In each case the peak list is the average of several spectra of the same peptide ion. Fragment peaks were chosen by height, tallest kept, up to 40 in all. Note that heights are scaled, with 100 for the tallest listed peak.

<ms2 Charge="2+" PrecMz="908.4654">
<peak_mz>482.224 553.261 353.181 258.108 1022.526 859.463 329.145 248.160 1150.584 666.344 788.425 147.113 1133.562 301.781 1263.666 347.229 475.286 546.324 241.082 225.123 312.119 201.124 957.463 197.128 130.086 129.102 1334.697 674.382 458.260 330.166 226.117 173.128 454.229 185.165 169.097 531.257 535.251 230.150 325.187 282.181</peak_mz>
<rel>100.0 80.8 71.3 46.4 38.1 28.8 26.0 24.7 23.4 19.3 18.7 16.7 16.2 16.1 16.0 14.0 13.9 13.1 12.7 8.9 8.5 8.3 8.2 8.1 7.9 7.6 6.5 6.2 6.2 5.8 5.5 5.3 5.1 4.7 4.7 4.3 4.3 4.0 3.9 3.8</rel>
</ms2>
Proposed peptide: Q(pyro)IQEALQYANQAQVTK
Certainty: 99%
Also possible: none in contention
Modifications: cyclisation to pyroglutamate on Q1; Bond coverage: 14 of 15; Protein match: Chain length determinant protein (wzzB, P76372); Protein positions: 199-214; Species: Escherichia coli; Order taken from the database: Q1-I2
Assignments: 129.102 y(1)-H2O | 130.086 y(1)-NH3 | 147.113 y(1) | 173.128 VT-CO internal | 197.128 a(2) | 201.124 VT internal | 225.123 b(2) | 230.150 y(2)-H2O | 248.160 y(2) | 258.108 QE internal | 325.187 a(3) | 329.145 QEA internal | 347.229 y(3) | 353.181 b(3) | 454.229 a(4) | 458.260 y(4)-NH3 | 475.286 y(4) | 482.224 b(4) | 535.251 b(5)-H2O | 546.324 y(5) | 553.261 b(5) | 666.344 b(6) | 674.382 y(6) | 788.425 y(7) | 859.463 y(8) | 957.463 b(8) | 1022.526 y(9) | 1133.562 y(10)-NH3 | 1150.584 y(10) | 1263.666 y(11) | 1334.697 y(12)

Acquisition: The sample was taken from Escherichia coli. The technique used to fragment the peptides was HCD.